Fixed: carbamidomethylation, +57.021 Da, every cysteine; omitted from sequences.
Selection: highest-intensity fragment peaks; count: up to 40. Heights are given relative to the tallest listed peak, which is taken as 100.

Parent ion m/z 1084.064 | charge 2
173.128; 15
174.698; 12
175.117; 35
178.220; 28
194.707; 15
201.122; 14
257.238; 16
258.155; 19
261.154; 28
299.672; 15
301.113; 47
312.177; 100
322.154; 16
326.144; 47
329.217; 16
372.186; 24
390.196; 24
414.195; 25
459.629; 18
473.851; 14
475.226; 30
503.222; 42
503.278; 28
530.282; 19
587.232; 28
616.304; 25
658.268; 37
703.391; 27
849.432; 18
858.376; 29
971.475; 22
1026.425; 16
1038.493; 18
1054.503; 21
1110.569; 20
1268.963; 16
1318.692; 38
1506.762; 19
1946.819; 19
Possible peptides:
- SKLSQFSAPGGGYAISIIENK: 0.90
PTMs: none
Calculated mass: 2166.1321 Da
Share of listed intensity explained: 24%
Bonds covered: 6 of 20
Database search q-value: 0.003
Protein: Candidate alpha-glucosidase Glycoside hydrolase family 97 (Fjoh_1400, A5FK37)
Measured neutral mass: 2166.113 Da
Peak labels:
173.128; 15 [n/a]
174.698; 12 [n/a]
175.117; 35 [n/a]
178.220; 28 [n/a]
194.707; 15 [n/a]
201.122; 14 [n/a]
257.238; 16 [n/a]
258.155; 19 [n/a]
261.154; 28 [y2]
299.672; 15 [n/a]
301.113; 47 [n/a]
312.177; 100 [n/a]
322.154; 16 [n/a]
326.144; 47 [n/a]
329.217; 16 [b3]
372.186; 24 [y3-H2O]
390.196; 24 [y3]
414.195; 25 [n/a]
459.629; 18 [n/a]
473.851; 14 [n/a]
475.226; 30 [n/a]
503.222; 42 [int PGGGYA]
503.278; 28 [y4]
530.282; 19 [n/a]
587.232; 28 [n/a]
616.304; 25 [n/a]
658.268; 37 [n/a]
703.391; 27 [y6]
849.432; 18 [b8]
858.376; 29 [n/a]
971.475; 22 [n/a]
1026.425; 16 [n/a]
1038.493; 18 [n/a]
1054.503; 21 [n/a]
1110.569; 20 [n/a]
1268.963; 16 [n/a]
1318.692; 38 [y13]
1506.762; 19 [n/a]
1946.819; 19 [n/a]

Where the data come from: Origin (species): Flavobacterium johnsoniae UW101. Sample conditions: strain: UW101; material: soluble fraction; extract: SDS-PAGE gel bands, trypsin digest. Protease for the digest: trypsin. The data come from Orbitrap Fusion Lumos.